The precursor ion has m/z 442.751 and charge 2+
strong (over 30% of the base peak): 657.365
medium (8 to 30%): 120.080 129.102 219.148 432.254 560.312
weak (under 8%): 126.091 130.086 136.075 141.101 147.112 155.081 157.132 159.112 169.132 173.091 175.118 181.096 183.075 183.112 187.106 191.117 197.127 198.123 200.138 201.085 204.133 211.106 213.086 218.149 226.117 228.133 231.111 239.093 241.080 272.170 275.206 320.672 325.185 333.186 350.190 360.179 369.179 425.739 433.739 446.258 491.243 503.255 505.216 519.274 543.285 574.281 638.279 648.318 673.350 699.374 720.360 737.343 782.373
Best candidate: LNPQVASR, confident, 99%
Chemical formula: C37H65N13O12
Cleavages seen: 5 of 7
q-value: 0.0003
Annotated peaks: y1 at 175.12; internal-PQ-28 at 198.12; a2 at 200.14; b2-17 at 211.11; internal-PQ at 226.12; b2 at 228.13; y6-17^2+ at 320.67; b3 at 325.19; y3 at 333.19; y4 at 432.25; precursor-18^2+ at 433.74; y5-17 at 543.29; y5 at 560.31; y6 at 657.37

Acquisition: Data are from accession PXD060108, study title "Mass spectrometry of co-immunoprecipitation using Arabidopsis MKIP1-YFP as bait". Species: Arabidopsis thaliana. Sample conditions: strain: Col-0; extract: anti-YFP co-immunoprecipitate. The proteins underwent trypsin digestion. Acquired on Q Exactive. Fragments with a clear isotope pattern were recalculated as singly charged ions.